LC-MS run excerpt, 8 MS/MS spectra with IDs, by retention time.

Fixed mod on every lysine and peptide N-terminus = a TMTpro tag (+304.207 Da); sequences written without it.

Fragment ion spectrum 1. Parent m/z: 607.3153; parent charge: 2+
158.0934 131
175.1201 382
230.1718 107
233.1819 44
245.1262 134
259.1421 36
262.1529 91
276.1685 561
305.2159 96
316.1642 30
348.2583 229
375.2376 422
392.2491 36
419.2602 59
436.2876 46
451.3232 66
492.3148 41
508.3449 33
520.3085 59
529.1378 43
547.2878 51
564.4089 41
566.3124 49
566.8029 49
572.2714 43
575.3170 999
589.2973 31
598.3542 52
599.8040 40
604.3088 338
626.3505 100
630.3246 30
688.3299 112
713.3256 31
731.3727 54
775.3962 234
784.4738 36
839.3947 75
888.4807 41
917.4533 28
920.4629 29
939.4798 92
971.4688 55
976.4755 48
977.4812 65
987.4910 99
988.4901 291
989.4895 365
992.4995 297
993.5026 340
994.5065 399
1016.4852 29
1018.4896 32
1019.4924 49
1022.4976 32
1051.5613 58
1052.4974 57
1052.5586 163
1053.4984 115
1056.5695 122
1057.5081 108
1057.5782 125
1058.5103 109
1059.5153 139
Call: NTM[Oxidation]GDLSR
Confidence: near certain
Explained intensity: 35%; Residues the ladder does not order: G4-D5
Annotation: 158.0934 (y1-NH3); 175.1201 (y1); 245.1262 (y2-NH3); 262.1529 (y2); 305.2159 (tag ion); 375.2376 (y3); 419.2602 (b1); 492.3148 (a2); 520.3085 (b2); 547.2878 (y5); 575.3170 (p-CH4SO^2); 630.3246 (y6-CH4SO); 731.3727 (y7-CH4SO); 775.3962 (b5-CH4SO); 839.3947 (b5); 888.4807 (b6-CH4SO)

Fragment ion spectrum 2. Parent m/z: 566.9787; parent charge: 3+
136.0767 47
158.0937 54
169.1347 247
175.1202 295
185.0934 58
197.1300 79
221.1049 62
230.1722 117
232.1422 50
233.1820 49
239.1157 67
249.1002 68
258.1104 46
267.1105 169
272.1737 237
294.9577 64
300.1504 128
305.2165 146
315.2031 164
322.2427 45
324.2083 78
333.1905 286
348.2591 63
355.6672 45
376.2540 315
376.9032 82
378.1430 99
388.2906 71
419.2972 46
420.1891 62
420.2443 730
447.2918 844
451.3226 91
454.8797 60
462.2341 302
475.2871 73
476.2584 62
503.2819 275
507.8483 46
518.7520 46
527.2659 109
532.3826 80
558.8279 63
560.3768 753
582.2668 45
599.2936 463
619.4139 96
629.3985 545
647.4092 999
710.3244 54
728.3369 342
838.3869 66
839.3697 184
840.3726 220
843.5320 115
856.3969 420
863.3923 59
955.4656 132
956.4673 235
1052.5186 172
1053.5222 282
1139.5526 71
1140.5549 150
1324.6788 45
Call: AALSPVQEHETGR
Confidence: near certain
Explained intensity: 68%; Residues the ladder does not order: none
Annotation: 158.0937 (y1-NH3); 169.1347 (internal PV-CO); 175.1202 (y1); 185.0934 (internal SP); 197.1300 (internal PV); 232.1422 (y2); 239.1157 (internal EH-CO); 249.1002 (internal EH-H2O); 258.1104 (internal QE); 267.1105 (internal EH); 300.1504 (y5^2); 305.2165 (tag ion); 333.1905 (y3); 348.2591 (a1); 355.6672 (y6-H2O^2); 376.2540 (b1); 419.2972 (a2); 420.1891 (y7-NH3^2); 447.2918 (b2); 462.2341 (y4); 532.3826 (a3); 560.3768 (b3); 582.2668 (y5-NH3); 599.2936 (y5); 619.4139 (a4); 629.3985 (b4-H2O); 647.4092 (b4); 710.3244 (y6-H2O); 728.3369 (y6); 838.3869 (y7-H2O); 839.3697 (y7-NH3); 843.5320 (b6); 856.3969 (y7); 955.4656 (y8); 1052.5186 (y9); 1139.5526 (y10)

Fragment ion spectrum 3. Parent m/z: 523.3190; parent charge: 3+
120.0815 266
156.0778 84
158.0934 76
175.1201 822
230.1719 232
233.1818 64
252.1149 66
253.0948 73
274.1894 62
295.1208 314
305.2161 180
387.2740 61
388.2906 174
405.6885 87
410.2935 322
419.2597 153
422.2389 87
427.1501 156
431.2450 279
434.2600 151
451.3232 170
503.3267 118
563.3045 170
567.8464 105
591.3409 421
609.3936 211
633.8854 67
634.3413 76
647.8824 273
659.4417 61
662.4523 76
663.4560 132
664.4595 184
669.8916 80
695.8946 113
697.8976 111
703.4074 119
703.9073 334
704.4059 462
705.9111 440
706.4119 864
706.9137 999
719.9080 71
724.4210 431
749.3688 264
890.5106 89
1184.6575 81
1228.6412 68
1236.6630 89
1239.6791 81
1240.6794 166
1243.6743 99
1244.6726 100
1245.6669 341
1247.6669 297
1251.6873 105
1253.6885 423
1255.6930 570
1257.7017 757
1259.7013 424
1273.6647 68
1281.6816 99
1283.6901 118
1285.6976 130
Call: EEADKLVR
Confidence: near certain
Explained intensity: 22%; Residues the ladder does not order: none
Annotation: 158.0934 (y1-NH3); 175.1201 (y1); 274.1894 (y2); 305.2161 (tag ion); 387.2740 (y3); 410.2935 (y4^2); 434.2600 (b1); 503.3267 (y6^2); 563.3045 (b2); 567.8464 (y7^2); 591.3409 (b5^2); 634.3413 (b3); 647.8824 (b6^2); 749.3688 (b4)

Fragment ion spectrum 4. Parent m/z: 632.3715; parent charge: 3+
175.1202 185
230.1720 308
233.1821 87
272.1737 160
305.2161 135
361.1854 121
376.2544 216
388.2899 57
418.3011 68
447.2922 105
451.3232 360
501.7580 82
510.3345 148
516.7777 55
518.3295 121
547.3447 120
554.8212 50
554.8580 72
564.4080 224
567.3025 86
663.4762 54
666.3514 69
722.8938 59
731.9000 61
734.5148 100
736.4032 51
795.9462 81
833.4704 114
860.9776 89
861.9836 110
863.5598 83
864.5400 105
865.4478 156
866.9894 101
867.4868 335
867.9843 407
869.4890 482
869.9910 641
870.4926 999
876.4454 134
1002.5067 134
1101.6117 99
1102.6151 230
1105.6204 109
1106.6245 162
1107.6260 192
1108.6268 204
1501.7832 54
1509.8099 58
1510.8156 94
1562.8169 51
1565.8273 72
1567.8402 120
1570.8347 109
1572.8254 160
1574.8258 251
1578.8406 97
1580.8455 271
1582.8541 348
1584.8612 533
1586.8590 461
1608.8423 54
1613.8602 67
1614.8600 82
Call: AAADQDREAVLK
Confidence: near certain
Explained intensity: 17%; Residues the ladder does not order: D4-D6
Annotation: 305.2161 (tag ion); 376.2544 (b1); 447.2922 (b2); 451.3232 (y1); 510.3345 (y6^2); 516.7777 (b7^2); 518.3295 (b3); 564.4080 (y2); 663.4762 (y3); 666.3514 (b10^2); 722.8938 (b11^2); 734.5148 (y4); 863.5598 (y5); 876.4454 (b6)

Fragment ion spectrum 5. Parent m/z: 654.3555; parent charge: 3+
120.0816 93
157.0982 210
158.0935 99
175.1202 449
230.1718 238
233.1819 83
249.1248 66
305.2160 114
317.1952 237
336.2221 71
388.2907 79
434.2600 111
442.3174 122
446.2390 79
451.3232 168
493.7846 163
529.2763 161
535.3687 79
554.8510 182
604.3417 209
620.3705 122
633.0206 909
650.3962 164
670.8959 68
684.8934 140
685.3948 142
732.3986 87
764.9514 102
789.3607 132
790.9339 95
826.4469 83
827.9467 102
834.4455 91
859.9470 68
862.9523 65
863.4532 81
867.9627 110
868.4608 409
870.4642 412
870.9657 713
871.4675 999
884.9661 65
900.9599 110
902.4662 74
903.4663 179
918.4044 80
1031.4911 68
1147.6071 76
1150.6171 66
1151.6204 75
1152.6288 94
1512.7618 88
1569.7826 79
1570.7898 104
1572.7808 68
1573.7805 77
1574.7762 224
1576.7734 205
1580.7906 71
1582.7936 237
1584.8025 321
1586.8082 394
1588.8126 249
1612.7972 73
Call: EKLEMEM[Oxidation]EAAR
Confidence: very likely
Explained intensity: 28%; Residues the ladder does not order: K2-E4
Annotation: 158.0935 (y1-NH3); 175.1202 (y1); 305.2160 (tag ion); 317.1952 (y3); 434.2600 (b1); 446.2390 (y4); 529.2763 (y5-CH4SO); 554.8510 (b4^2); 620.3705 (b5^2); 633.0206 (p-CH4SO^3); 684.8934 (b6^2); 685.3948 (b6^2 isotope); 789.3607 (y7-CH4SO); 884.9661 (b10-H2O^2); 918.4044 (y8-CH4SO); 1031.4911 (y9-CH4SO)

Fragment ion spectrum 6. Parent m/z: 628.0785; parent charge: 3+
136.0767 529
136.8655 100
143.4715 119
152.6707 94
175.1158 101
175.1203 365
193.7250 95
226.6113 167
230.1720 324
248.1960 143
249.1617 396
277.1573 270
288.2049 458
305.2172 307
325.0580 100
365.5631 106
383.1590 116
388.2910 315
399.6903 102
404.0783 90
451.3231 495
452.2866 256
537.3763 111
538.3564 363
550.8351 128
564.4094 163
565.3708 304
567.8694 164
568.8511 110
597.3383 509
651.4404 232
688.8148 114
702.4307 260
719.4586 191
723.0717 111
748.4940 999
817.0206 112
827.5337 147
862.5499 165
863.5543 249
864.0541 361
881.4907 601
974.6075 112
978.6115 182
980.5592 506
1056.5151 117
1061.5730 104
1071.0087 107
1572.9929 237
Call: FIHKPSLK
Confidence: near certain
Explained intensity: 28%; Residues the ladder does not order: none
Annotation: 305.2172 (tag ion); 451.3231 (y1); 452.2866 (b1); 537.3763 (a2); 564.4094 (y2); 565.3708 (b2); 567.8694 (b4^2); 651.4404 (y3); 702.4307 (b3); 748.4940 (y4)

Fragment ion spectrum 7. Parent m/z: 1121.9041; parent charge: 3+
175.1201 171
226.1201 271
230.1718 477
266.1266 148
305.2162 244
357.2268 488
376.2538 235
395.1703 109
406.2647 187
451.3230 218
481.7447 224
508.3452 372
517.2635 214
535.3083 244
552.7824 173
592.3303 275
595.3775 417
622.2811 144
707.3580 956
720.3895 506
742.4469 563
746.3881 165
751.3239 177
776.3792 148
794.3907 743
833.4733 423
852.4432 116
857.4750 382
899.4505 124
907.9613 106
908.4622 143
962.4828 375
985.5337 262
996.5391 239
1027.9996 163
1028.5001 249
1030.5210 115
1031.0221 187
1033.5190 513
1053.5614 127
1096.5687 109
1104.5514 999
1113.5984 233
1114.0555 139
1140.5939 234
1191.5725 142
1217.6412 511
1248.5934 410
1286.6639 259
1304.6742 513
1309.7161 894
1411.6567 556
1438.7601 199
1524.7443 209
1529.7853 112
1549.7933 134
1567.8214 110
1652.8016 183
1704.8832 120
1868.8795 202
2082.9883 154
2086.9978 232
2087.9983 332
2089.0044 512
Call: TEGDSPAAALSPQMHQEPVQQDFSGK
Confidence: near certain
Explained intensity: 62%; Residues the ladder does not order: P6-A7, P12-Q13, P18-V19
Annotation: 226.1201 (internal PQ); 266.1266 (internal HQ); 305.2162 (tag ion); 395.1703 (internal HQE); 406.2647 (b1); 451.3230 (y1); 508.3452 (y2); 535.3083 (b2); 592.3303 (b3); 595.3775 (y3); 622.2811 (internal PQMHQ); 707.3580 (b4); 742.4469 (y4); 751.3239 (internal PQMHQE); 776.3792 (b5-H2O); 794.3907 (b5); 852.4432 (y12^2); 857.4750 (y5); 899.4505 (b15^2); 962.4828 (b7); 985.5337 (y6); 1027.9996 (b17^2); 1028.5001 (b17^2 isotope); 1030.5210 (y15^2); 1031.0221 (y15^2 isotope); 1033.5190 (b8); 1096.5687 (y7-NH3); 1104.5514 (b9); 1113.5984 (y7); 1217.6412 (b10); 1286.6639 (b11-H2O); 1304.6742 (b11); 1309.7161 (y9); 1438.7601 (y10); 1529.7853 (b13); 1549.7933 (y11-NH3)

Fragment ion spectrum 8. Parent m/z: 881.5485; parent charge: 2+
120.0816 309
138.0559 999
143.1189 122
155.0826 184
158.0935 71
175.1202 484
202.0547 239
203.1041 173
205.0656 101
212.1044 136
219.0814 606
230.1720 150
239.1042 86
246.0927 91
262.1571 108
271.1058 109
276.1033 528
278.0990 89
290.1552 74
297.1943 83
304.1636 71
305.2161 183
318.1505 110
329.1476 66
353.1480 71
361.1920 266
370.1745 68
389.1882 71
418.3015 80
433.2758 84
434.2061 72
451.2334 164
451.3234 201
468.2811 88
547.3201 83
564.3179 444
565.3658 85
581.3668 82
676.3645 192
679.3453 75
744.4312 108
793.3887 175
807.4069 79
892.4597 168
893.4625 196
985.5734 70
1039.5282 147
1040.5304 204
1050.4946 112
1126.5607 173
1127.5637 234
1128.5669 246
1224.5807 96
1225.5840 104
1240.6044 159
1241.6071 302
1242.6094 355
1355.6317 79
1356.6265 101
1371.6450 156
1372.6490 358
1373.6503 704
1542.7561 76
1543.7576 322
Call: YLYLQVLGGK
Confidence: very likely
Explained intensity: 7%; Residues the ladder does not order: L4-Q5, V6-L7
Annotation: 305.2161 (tag ion); 451.3234 (y1); 468.2811 (b1); 565.3658 (y3); 581.3668 (b2); 744.4312 (b3); 985.5734 (b5)

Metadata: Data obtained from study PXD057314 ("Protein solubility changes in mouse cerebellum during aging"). The sample was taken from Mus musculus. The study examines how protein solubility in mouse cerebellum changes with age, profiling soluble and insoluble (insolubilome) tissue fractions. Samples were pooled in one 18-plex TMT set, and each run is one basic pH reverse phase fraction of that pooled mix. The sample: run type: fraction series; material: cerebellum; fraction: 54. enzyme=trypsin. The instrument was Orbitrap Exploris 480, and the fragmentation method was HCD.